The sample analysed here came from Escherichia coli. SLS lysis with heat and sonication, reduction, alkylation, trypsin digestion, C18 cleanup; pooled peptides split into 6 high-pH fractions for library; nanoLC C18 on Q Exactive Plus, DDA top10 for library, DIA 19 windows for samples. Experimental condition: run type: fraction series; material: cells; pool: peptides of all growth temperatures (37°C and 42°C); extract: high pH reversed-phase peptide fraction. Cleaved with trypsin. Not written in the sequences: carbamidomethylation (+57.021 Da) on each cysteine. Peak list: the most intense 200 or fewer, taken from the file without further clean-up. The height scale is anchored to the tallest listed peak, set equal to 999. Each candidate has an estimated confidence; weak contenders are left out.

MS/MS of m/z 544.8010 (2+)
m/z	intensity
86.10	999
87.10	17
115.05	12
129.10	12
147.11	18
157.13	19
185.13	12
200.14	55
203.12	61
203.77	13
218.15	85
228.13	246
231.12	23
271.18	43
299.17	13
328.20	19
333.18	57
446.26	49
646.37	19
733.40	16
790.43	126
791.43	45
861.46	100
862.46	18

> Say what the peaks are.
147.11 = y1 | 218.15 = y2 | 333.18 = y3 | 446.26 = y4 | 646.37 = y6 | 733.40 = y7 | 790.43 = y8 | 861.46 = y9 | 115.05 = b2 | 228.13 = b3 | 299.17 = b4 | 129.10 = y1-H2O | 200.14 = a3 | 271.18 = a4 | 157.13 = internal LA-CO | 185.13 = internal LA | 86.10 = imm(L/I) | 87.10 = imm(L/I) isotope | 791.43 = y8 isotope | 862.46 = y9 isotope

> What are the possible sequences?
GGLAGSTVLDAK 99%